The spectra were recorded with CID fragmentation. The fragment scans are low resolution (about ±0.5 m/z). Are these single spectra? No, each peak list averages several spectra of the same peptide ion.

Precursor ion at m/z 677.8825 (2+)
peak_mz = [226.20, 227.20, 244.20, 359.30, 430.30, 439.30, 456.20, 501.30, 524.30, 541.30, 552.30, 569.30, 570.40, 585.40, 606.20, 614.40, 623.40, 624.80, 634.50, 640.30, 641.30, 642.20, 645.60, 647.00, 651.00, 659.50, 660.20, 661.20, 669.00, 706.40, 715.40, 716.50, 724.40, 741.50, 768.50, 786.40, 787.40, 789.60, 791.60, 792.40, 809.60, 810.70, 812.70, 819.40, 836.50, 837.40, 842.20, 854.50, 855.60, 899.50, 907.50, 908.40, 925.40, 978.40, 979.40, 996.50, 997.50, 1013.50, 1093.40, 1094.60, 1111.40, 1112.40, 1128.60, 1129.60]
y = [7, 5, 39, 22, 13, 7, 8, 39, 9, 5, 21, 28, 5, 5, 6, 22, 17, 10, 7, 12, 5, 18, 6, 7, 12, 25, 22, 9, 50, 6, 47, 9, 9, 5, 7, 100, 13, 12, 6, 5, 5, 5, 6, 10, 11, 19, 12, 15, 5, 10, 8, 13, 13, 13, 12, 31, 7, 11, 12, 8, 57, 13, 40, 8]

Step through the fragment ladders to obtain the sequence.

At charge 2+, a precursor m/z of 677.8825 gives a neutral mass of 1353.750 Da.

y series, C-terminal residue first, counted from water plus a proton (19.018):
y2 244.20: +225.18 = a gap (could be K/Q + P, in either order)
y3 359.30: +115.10 = D
y4 430.30: +71.00 = A
y5 501.30: +71.00 = A
y6 614.40: +113.10 = L/I
y7 715.40: +101.00 = T
y8 786.40: +71.00 = A
y9 899.50: +113.10 = L/I
y10 1013.50: +114.00 = N
y11 1128.60: +115.10 = D
Taking the last y ion from MH+ leaves 226.16 = a gap (could be E + P, or L/I + L/I, in either order)

b ladder (N-terminus first), start = proton (1.007):
b ion 456.20: +455.19 = a gap that this step does not resolve
b ion 569.30: +113.10 = L/I
b ion 640.30: +71.00 = A
b ion 741.50: +101.20 = T
b ion 854.50: +113.00 = L/I
b ion 925.40: +70.90 = A
b ion 996.50: +71.10 = A
Final b -> MH+ less water: 340.25 = a gap that this step does not resolve

Together the steps give [gap 226.16]DNLATLAAD[gap 225.18], with each open stretch written as its mass. L is written for L/I.

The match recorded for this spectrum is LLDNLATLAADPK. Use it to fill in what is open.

Gap 226.16 -> LL (226.168)
Gap 225.18 -> PK (225.148)
Its calculated mass is 1353.750 Da, and the precursor gives 1353.750.

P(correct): 99%
Peak assignments: y2-H2O = 226.20 | y2 = 244.20 | y3 = 359.30 | y4 = 430.30 | b4-NH3 = 439.30 | b4 = 456.20 | y5 = 501.30 | a5 = 541.30 | b5-NH3 = 552.30 | b5 = 569.30 | b5 M+1 = 570.40 | y6 = 614.40 | b6-NH3 = 623.40 | b6 = 640.30 | b6 M+1 = 641.30 | precursor-H2O(2+) = 669.00 | y7 = 715.40 | y7 M+1 = 716.50 | b7-NH3 = 724.40 | b7 = 741.50 | y8-H2O = 768.50 | y8 = 786.40 | y8 M+1 = 787.40 | b8-H2O = 836.50 | b8-NH3 = 837.40 | b8 = 854.50 | b8 M+1 = 855.60 | y9 = 899.50 | b9-H2O = 907.50 | b9 = 925.40 | b10 = 996.50 | b10 M+1 = 997.50 | y10 = 1013.50 | y11 = 1128.60 | y11 M+1 = 1129.60